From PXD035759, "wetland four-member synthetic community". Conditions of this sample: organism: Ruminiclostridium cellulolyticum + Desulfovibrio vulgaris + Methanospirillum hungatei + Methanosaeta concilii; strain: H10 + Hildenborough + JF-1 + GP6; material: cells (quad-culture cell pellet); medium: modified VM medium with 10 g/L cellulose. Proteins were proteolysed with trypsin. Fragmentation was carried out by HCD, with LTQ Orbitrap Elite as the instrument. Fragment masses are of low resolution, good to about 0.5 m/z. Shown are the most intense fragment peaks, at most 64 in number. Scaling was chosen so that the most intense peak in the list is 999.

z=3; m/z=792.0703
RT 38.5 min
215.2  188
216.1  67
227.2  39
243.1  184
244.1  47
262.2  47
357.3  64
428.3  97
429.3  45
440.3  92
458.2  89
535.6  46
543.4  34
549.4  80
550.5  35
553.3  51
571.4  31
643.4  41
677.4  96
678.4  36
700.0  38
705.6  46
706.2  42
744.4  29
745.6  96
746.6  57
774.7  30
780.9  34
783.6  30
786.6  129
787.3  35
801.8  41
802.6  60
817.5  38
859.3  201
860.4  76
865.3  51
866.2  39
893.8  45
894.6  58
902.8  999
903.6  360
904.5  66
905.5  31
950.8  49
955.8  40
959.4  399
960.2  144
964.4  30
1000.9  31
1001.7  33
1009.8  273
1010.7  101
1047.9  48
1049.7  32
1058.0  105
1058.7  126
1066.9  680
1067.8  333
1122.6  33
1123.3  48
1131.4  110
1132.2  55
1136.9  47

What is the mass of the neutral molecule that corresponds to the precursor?
2373.189 Da, the result of (m/z minus 1.00728) times 3.

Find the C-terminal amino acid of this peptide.
It is arginine (R).

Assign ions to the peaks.
y(2) +SR	262.2
y(5) +SAE	549.4
y(6) +Q	677.4
y(13)(2+)	745.6
y(15)(2+) +NL	859.3
y(16)(2+) +S	902.8
y(17)(2+) +I	959.4
y(18)(2+) +T	1009.8
y(19)(2+) +N	1066.9
y(20)(2+) +E	1131.4
b(2) +LE	243.1
b(3) +N	357.3
b(4) +T	458.2
b(5) +I	571.4
b(4)-H2O	440.3
a(2)	215.2
a(5)	543.4
a(7)	744.4
y(5) iso1	550.5
y(6) iso1	678.4

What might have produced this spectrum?
LENTISNLRTQAENLQSAESR
ID confidence: 0.99

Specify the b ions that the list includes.
b2, b3, b4 and b5.

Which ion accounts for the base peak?
The ion y(16)(2+) accounts for m/z 902.8: the last 16 residues (SNLRTQAENLQSAESR), charge 2+.

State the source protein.
Flagellin (DVU_2444, Q729A8, Nitratidesulfovibrio vulgaris), residues 234 to 254.

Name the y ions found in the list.
y2, y5, y6, y13, y15, y16, y17, y18, y19 and y20.